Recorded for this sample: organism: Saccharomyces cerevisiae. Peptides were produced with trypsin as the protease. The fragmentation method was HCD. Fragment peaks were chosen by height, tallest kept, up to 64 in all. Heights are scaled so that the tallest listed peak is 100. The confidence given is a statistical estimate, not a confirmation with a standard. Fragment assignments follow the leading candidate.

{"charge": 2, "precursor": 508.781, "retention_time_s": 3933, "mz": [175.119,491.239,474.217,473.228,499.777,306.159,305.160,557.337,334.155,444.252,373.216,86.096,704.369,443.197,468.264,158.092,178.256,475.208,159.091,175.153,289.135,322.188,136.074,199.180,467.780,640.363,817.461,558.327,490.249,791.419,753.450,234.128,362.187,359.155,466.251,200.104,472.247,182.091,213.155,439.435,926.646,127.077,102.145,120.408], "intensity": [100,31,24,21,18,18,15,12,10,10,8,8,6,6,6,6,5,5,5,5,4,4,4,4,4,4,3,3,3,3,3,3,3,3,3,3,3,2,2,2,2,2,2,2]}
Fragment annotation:
  175.119 y1 +R
  373.216 y3 +PT
  444.252 y4 +A
  557.337 y5 +L
  704.369 y6 +M(ox)
  817.461 y7 +L
  200.104 b2 +QA
  158.092 y1-NH3
  182.091 b2-H2O
  443.197 b4-NH3
  499.777 parent-H2O++
  86.096 Imm-L/I
ID: QALM(ox)LAPTR - 99%
Modifications: oxidation on M4; Formula: C43H77N13O13S; Calculated mass: 1015.5485 Da; Matched intensity: 47%; Measured neutral mass: 1015.547 Da; Residues whose order the peaks leave open: Q1-A2, P7-T8